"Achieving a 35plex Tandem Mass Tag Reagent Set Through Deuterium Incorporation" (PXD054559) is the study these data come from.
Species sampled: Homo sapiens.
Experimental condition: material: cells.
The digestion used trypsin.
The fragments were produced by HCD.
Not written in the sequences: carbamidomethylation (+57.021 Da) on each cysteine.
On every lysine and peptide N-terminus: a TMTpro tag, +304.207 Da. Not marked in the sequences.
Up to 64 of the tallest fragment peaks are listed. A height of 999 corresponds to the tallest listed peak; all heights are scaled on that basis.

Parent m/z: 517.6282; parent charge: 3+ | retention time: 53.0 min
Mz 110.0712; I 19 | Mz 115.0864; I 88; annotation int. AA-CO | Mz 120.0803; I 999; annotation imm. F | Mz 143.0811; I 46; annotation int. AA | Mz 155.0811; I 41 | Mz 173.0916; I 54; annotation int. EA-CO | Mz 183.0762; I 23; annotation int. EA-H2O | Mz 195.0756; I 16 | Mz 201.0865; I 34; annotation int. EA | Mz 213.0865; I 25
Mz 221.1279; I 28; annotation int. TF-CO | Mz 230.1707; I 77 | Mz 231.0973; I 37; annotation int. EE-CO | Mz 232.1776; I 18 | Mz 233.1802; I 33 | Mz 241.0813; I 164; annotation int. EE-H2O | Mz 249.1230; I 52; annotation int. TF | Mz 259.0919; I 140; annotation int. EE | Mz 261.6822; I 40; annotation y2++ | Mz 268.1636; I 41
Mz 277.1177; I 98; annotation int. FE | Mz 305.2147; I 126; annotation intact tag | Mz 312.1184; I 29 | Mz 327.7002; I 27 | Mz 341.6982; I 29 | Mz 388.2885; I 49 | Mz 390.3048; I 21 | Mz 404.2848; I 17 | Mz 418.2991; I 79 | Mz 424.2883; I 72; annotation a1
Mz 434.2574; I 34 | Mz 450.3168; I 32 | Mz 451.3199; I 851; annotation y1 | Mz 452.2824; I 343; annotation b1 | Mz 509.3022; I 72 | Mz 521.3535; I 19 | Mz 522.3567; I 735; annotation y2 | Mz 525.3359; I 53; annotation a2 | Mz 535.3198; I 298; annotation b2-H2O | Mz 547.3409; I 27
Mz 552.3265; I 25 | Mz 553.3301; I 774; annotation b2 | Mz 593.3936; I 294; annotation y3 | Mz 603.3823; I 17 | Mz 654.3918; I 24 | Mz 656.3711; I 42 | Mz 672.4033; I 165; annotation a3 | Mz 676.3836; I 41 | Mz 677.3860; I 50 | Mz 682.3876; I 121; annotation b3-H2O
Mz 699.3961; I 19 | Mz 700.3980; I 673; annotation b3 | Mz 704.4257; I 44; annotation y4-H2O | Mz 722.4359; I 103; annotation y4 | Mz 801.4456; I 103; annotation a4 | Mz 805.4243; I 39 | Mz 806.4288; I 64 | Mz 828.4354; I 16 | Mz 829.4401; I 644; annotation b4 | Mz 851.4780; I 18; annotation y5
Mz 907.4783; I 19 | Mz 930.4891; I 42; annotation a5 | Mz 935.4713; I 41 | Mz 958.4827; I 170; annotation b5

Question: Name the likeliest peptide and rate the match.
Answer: {"FTFEEAAK": "confident, 99%"}

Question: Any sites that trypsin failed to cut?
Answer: Missed cleavages: none.

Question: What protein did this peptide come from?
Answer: Versican core protein (VCAN, P13611), residues 261 to 268.

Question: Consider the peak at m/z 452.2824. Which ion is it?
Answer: The identity of the m/z 452.2824 peak is b1: the first residue (F), charge 1+.